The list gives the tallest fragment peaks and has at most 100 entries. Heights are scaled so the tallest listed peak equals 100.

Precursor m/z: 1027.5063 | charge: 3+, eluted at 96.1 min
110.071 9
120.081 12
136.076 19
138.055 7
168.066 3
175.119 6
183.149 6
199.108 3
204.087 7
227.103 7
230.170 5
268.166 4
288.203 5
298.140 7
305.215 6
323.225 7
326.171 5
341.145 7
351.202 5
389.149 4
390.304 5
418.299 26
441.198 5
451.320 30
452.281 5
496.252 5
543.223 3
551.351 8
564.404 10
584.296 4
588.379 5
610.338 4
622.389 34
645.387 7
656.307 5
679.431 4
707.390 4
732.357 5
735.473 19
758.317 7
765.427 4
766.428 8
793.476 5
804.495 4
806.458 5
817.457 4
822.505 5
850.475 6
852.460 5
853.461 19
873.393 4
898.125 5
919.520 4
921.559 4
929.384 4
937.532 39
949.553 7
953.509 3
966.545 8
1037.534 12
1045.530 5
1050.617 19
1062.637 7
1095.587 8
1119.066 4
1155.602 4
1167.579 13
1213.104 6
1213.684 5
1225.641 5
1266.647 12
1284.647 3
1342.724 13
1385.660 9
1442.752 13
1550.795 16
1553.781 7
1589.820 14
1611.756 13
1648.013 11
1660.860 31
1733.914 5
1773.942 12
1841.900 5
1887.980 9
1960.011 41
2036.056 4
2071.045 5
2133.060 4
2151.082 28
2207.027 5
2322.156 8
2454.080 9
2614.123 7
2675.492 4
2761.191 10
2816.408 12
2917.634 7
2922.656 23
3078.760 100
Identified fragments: {"451.320": "y1 +K[+304.2071]", "588.379": "y2 +H", "850.475": "y4 +DF", "1167.579": "y7 +EGM", "584.296": "y7++", "1266.647": "y8 +V", "1550.795": "y11 +GNL", "1045.530": "y16++", "1119.066": "y17++ +F", "1213.104": "y19++ +TS", "898.125": "y22+++ +PGL", "389.149": "b3 +IC[+57.0215]D", "543.223": "b5 +PG", "656.307": "b6 +L", "110.071": "immonium H", "120.081": "immonium F", "305.215": "cleaved tag"}
Putative peptide: IC[+57.0215]DPGLTSFEPEALGNLVEGMDFHK[+304.2071]
How sure: highly likely, 90%
PTMs: carbamidomethylation on C2 and a TMTpro tag on K25 | Formula: C130[13C]7H211N31[15N]2O43S2 | Theoretical neutral mass: 3079.4955 Da | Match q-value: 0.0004 | Observed mass: 3079.497 Da | Order not fixed by the main ion series: I1-D3, P4-G5, T7-S8, E10-L14, G15-L17, E19-M21, D22-F23

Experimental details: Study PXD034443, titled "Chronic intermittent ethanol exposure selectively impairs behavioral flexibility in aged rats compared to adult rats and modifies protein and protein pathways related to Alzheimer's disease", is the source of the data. Origin (species): Rattus norvegicus. Sample details: material: hippocampus; time: young adult (8 weeks old at start); tmt mix: ethanol gavage and water gavage rats; fraction: 20. Cleaved with trypsin. Data acquired on Q Exactive HF.